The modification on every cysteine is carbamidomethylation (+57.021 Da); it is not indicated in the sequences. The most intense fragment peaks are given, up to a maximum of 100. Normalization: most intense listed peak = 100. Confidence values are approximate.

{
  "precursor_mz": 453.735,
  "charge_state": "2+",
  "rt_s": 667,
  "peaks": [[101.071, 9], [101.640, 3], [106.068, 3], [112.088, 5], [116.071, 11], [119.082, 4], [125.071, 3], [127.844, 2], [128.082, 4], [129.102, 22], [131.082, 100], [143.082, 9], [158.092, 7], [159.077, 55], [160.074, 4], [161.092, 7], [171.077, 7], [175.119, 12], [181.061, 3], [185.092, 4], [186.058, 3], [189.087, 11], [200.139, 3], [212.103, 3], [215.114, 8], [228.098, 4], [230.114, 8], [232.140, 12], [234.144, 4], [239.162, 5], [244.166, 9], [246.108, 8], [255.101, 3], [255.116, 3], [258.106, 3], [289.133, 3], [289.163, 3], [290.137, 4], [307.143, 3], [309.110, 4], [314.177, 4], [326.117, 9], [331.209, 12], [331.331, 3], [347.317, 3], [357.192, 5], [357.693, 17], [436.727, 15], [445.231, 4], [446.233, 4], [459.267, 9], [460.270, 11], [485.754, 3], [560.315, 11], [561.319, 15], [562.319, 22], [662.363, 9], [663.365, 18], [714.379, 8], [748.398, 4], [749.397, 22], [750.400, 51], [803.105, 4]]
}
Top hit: SASTTQVGR [0.99]
Modifications: none; Chemical formula: C35H63N13O15; Monoisotopic mass: 905.4567 Da; Intensity explained: 41%; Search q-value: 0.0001; Precursor neutral mass: 905.455 Da; Residues whose order the peaks leave open: S1-A2
Annotation: 101.071 imm. Q | 112.088 imm. R-17 | 131.082 a2 | 158.092 y1-17 | 159.077 b2 | 175.119 y1 | 215.114 y2-17 | 228.098 b3-18 | 232.140 y2 | 246.108 b3 | 290.137 internal STT | 331.209 y3 | 459.267 y4 | 560.315 y5 | 748.398 y7

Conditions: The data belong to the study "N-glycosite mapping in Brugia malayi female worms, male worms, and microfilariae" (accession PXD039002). In terms of species, the sample is from Brugia malayi. Recorded for this sample: material: whole worms; time: adult male; treatment: PNGase F deglycosylation in 18O water; extract: total tryptic peptides (no enrichment). The digest was prepared with trypsin. The instrument was Q Exactive.